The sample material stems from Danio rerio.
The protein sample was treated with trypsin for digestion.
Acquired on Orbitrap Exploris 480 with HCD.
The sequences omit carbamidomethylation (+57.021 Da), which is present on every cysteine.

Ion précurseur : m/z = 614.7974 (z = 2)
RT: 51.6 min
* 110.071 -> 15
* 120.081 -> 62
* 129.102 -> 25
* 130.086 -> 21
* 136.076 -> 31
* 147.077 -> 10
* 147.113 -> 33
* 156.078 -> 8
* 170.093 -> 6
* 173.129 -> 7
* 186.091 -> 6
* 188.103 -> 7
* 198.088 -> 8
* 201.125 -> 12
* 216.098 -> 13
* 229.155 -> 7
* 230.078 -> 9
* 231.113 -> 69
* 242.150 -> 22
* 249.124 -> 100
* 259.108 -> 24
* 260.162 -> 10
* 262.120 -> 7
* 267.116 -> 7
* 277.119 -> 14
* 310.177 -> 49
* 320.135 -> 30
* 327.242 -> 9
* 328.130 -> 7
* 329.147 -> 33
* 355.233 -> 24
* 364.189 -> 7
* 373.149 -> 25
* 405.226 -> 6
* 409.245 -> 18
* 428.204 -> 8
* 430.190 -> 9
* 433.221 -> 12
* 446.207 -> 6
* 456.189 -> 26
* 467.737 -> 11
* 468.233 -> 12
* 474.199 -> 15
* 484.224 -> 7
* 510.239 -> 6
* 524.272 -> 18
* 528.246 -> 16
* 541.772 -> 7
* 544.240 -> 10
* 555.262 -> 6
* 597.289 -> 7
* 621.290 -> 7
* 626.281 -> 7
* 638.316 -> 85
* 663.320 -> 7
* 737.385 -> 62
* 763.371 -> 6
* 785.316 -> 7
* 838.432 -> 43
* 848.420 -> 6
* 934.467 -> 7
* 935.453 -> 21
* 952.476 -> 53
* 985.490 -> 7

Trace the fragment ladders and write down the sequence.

The neutral mass of the precursor (m/z 614.7974, 2+) is 1227.580 Da.

y series, reading in from the C-terminus, initial value water plus a proton (19.018):
y1 147.113: +128.095 = K
y2 310.177: +163.064 = Y
y3 409.245: +99.068 = V
y4 524.272: +115.027 = D
y5 638.316: +114.044 = N
y6 737.385: +99.069 = V
y7 838.432: +101.047 = T
y8 952.476: +114.044 = N
MH+ - last y ion: 276.11 = a mass that would fit E + F

Partial sequence: (276.11 Da)NTVNDVYK.

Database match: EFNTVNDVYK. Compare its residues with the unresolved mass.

276.11: EF, 276.111 by calculation
Peptide mass: 1227.577 Da (calculated).

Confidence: firm, 99%
Peaks accounted for: a2 = 249.124 | y5 = 638.316 | F immonium = 120.081 | y6 = 737.385 | y8 = 952.476 | y2 = 310.177 | y7 = 838.432 | internal-VND = 329.147 | y1 = 147.113 | Y immonium = 136.076 | b3-H2O = 373.149 | y1-H2O = 129.102 | b2-H2O = 259.108 | y8-NH3 = 935.453 | y1-NH3 = 130.086 | y4 = 524.272 | y3 = 409.245 | b4-H2O = 474.199 | b2 = 277.119 | internal-NT = 216.098 | y8-NH3(2+) = 468.233 | internal-TV = 201.125 | y8-H2O(2+) = 467.737 | internal-ND = 230.078 | internal-NT-H2O = 198.088 | internal-TV-CO = 173.129 | y8-H2O = 934.467 | y5-NH3 = 621.290 | internal-NT-CO = 188.103 | internal-FN = 262.120